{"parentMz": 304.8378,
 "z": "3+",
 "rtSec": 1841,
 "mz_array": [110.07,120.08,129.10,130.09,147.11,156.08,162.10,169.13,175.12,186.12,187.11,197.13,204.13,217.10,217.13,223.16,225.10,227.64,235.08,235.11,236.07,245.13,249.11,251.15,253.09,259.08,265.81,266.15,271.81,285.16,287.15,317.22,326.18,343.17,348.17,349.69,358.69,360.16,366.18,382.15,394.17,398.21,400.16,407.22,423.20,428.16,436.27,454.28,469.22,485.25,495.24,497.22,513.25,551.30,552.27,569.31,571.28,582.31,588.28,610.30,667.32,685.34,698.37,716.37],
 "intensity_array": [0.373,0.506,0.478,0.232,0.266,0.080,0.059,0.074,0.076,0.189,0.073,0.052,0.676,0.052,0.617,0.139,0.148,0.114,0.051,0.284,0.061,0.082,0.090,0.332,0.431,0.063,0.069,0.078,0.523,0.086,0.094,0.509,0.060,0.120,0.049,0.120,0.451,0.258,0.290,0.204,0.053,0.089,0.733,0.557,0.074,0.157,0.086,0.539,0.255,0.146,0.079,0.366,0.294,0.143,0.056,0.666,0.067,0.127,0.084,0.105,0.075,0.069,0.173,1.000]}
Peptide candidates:
* VPFDHLGK (confident, 99%)
Molecular formula: C43H65N11O11 | Precursor error: +5.5 ppm | Bonds covered: 7 of 7 | Protein: Casein kinase I isoform epsilon (CSNK1E, P49674) | Position in protein: 409-416 | Taxon: Homo sapiens | Neutral mass: 911.492 Da | Order not shown by the fragments: none
Interpreted peaks: 716.37 (y6); 400.16 (int(FDH)); 204.13 (y2); 569.31 (y5); 217.13 (int(PF-CO)); 407.22 (y7^2+); 454.28 (y4); 271.81 (y7^3+); 317.22 (y3); 120.08 (imm. F); 129.10 (y1-H2O); 358.69 (y6^2+); 253.09 (int(DH)); 110.07 (imm. H); 497.22 (int(PFDH)); 251.15 (int(HL)); 513.25 (int(FDHL)); 366.18 (int(DHL)); 147.11 (y1); 360.16 (int(PFD)); 130.09 (y1-NH3); 186.12 (y2-H2O); 698.37 (y6-H2O); 225.10 (int(DH-CO)); 551.30 (y5-H2O); 223.16 (int(HL-CO)); 349.69 (y6-H2O^2+); 227.64 (y4^2+); 610.30 (int(PFDHL)); 398.21 (y7-H2O^2+); 285.16 (y5^2+); 436.27 (y4-H2O); 245.13 (int(PF)); 667.32 (int(PFDHLG)); 169.13 (a2); 423.20 (int(DHLG)); 187.11 (y2-NH3); 552.27 (y5-NH3); 197.13 (b2)

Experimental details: Species: Homo sapiens. Fragmentation by HCD.